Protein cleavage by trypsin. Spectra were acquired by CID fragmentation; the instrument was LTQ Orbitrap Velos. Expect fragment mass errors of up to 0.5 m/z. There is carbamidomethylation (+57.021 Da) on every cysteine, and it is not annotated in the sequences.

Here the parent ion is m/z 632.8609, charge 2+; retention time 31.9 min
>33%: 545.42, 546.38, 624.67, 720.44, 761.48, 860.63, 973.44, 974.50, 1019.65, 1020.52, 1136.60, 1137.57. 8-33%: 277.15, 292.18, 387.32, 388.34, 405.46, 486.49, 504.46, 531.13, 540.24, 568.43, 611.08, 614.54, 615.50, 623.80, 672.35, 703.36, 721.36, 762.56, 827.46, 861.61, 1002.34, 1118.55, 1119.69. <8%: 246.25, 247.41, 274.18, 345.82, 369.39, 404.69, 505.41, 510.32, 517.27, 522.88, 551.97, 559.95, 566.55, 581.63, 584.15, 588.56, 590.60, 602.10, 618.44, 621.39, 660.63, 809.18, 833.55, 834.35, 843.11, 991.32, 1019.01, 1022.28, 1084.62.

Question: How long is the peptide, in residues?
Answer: It contains 11 residues.

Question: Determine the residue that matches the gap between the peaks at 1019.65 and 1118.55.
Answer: Peak-to-peak difference 98.90; matches valine (V), residue mass 99.07.

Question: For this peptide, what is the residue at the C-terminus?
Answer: Lysine (K).

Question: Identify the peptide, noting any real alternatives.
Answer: KYIVTDLGEVK
How sure: 0.99

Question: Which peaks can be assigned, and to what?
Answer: y2 246.25, y5 545.42, y6 660.63, y7 761.48, y8 860.63, y9 973.44, y10 1136.60, b2 292.18, b3 405.46, b4 504.46, b6 720.44, b7 833.55, b9 1019.65, b10 1118.55, y10-NH3 1119.69, b2-H2O 274.18, b3-H2O 387.32, b4-H2O 486.49, b5-NH3 588.56, b6-NH3 703.36, prec-H2O++ 623.80, b4 13C 505.41, b6 13C 721.36, y7 13C 762.56, y8 13C 861.61, b9 13C 1020.52, y10 13C 1137.57

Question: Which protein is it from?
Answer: Lysine-specific metallo-endopeptidase domain-containing protein (HYQ45_008781, A0A8I3AQJ8), residues 331 to 341 (not unique: other genes encoding it, 1).

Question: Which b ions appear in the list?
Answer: b2, b3, b4, b6, b7, b9 and b10.

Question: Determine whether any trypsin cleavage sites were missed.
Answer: The peptide has 1, after K1.